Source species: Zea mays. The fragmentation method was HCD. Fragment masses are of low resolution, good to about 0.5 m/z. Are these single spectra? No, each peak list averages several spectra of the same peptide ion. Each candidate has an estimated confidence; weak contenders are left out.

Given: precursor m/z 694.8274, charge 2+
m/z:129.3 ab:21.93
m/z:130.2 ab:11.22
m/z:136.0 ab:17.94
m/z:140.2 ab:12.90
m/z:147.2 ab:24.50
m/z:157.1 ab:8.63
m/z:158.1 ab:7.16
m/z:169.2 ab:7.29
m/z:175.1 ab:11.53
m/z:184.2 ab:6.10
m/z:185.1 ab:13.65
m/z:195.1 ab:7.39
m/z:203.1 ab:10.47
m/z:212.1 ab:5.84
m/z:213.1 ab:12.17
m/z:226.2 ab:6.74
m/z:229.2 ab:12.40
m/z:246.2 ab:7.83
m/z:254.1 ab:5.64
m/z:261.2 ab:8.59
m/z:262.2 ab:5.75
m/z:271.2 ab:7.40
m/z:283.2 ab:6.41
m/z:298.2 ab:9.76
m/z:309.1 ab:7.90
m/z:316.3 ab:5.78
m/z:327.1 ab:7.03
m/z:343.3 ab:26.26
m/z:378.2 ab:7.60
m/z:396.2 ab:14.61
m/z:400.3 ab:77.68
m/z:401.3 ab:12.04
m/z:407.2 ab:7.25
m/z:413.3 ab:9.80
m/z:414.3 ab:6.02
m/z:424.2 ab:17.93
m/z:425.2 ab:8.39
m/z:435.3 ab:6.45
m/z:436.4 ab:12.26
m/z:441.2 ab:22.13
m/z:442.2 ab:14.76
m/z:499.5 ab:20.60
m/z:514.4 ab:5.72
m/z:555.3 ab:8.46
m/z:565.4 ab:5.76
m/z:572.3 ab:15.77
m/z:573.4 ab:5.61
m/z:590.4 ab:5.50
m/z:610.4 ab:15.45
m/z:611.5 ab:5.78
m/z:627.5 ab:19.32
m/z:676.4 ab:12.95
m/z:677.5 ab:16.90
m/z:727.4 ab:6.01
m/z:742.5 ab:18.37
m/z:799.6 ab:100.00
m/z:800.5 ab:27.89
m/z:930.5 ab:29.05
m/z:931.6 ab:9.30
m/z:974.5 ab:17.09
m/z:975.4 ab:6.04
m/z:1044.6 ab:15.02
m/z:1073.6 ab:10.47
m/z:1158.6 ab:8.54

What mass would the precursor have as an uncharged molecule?
Multiplying (m/z − 1.00728) by 2 gives a neutral mass of 1387.640 Da.

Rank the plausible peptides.
ETNNMGDQVGPVK (99%)

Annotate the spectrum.
147.2,y1
203.1,a2
213.1,b2-H2O
229.2,y2-NH3
246.2,y2
327.1,b3-H2O
343.3,y3
400.3,y4
401.3,y4 isotope
441.2,b4-H2O
499.5,y5
572.3,b5-H2O
590.4,b5
610.4,y6-NH3
611.5,y6-NH3 isotope
627.5,y6
742.5,y7
799.6,y8
800.5,y8 isotope
930.5,y9
931.6,y9 isotope
1044.6,y10
1158.6,y11

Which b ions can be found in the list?
b5.

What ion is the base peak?
The ion observed at m/z 799.6 is y8. It represents the last 8 residues (GDQVGPVK), charge 1+.

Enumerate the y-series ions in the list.
y1, y2, y3, y4, y5, y6, y7, y8, y9, y10 and y11.